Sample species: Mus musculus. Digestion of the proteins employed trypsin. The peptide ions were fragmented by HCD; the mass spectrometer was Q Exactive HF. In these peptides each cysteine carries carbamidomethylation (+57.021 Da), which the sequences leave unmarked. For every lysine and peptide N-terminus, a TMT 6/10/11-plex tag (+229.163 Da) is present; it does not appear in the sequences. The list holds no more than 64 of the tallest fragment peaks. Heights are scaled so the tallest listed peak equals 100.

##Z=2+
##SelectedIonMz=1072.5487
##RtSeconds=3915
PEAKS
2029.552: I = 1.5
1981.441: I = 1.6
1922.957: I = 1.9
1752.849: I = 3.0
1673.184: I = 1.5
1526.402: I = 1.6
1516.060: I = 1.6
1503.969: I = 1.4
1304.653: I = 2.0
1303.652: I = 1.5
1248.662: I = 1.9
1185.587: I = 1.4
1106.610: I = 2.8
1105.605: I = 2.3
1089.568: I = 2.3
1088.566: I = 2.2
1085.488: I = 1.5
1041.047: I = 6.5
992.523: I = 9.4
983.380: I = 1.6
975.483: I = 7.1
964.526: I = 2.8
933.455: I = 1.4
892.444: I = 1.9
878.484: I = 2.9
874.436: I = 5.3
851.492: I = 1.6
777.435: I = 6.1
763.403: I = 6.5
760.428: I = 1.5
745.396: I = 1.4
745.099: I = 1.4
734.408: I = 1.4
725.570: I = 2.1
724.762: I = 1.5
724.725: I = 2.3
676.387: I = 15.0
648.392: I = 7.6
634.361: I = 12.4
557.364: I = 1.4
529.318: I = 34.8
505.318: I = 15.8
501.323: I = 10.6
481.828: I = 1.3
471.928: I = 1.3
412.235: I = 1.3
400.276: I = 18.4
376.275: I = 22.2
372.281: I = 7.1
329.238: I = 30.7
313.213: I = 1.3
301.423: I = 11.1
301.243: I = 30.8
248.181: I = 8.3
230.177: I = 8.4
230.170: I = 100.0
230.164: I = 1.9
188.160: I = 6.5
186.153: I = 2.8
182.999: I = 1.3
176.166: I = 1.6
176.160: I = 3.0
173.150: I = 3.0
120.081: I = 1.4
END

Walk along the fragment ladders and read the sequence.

At charge 2+, a precursor m/z of 1072.5487 gives a neutral mass of 2143.083 Da.

The y-ion series, read from the C-terminus, with a start of 19.018 (water plus a proton):
y1 376.275: +357.257 = K(+229.16)
y2 505.318: +129.043 = E
y3 634.361: +129.043 = E
y4 763.403: +129.042 = E
y5 892.444: +129.041 = E
From: last y ion; to: whole peptide (MH+); difference: 1251.65 = a gap (residues unknown)

b ions: N-terminus first, starting mass one proton (1.007):
b1 329.238: +328.231 = V with the terminal +229.16
b2 400.276: +71.038 = A
b3 529.318: +129.042 = E
b4 676.387: +147.069 = F
b5 777.435: +101.048 = T
b6 878.484: +101.049 = T
b7 992.523: +114.039 = N
b8 1105.605: +113.082 = L/I

Between the cleavages of b 1105.605 and y 892.444, by the precursor mass: 147.05 = M(+15.99)

So the match is VAEFTTNLM[Oxidation]EEEEK, and its mass works out to 2143.076 Da. The mass differences alone cannot distinguish L from I.

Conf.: almost certain, 99%
Peaks accounted for: {"376.275": "y1", "505.318": "y2", "634.361": "y3", "763.403": "y4", "892.444": "y5", "329.238": "b1", "400.276": "b2", "529.318": "b3", "676.387": "b4", "777.435": "b5", "878.484": "b6", "992.523": "b7", "1105.605": "b8", "745.396": "y4-H2O", "874.436": "y5-H2O", "975.483": "y6-CH4SO", "1088.566": "y7-CH4SO", "1303.652": "y9-CH4SO", "301.243": "a1", "372.281": "a2", "501.323": "a3", "648.392": "a4", "964.526": "a7", "120.081": "F immonium", "230.170": "whole tag", "1089.568": "y7-CH4SO+i", "1106.610": "b8+i", "1304.653": "y9-CH4SO+i"}